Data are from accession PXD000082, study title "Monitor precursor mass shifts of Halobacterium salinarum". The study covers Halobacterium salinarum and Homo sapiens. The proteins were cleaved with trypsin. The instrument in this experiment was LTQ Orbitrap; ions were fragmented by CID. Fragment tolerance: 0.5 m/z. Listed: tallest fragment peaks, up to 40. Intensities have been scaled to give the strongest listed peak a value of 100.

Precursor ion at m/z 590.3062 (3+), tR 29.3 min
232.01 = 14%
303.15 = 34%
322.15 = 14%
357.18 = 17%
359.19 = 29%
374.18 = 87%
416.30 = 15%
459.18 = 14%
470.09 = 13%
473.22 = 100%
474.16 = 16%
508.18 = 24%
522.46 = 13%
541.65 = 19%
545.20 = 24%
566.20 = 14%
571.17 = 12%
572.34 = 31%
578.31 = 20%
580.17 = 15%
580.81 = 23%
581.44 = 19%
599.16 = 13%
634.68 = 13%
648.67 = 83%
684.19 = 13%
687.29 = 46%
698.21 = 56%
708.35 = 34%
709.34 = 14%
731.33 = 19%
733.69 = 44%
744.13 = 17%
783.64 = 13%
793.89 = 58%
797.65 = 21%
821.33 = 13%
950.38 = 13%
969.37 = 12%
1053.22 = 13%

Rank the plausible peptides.
DKPLADDVDLDVVAQR
Reliability: 99%

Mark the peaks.
473.22 → y4
374.18 → y3
648.67 → b12 2+
698.21 → b13 2+
687.29 → y6
733.69 → b14 2+
303.15 → y2
572.34 → y5
508.18 → y9 2+ or b5-NH3
541.65 → b10 2+
357.18 → y3-NH3
474.16 → y4 isotope
599.16 → b11 2+
969.37 → b9

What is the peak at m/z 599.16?
m/z 599.16: b11 2+, the first 11 residues (DKPLADDVDLD), charge 2+.

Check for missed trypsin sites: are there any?
Missed cleavages: none.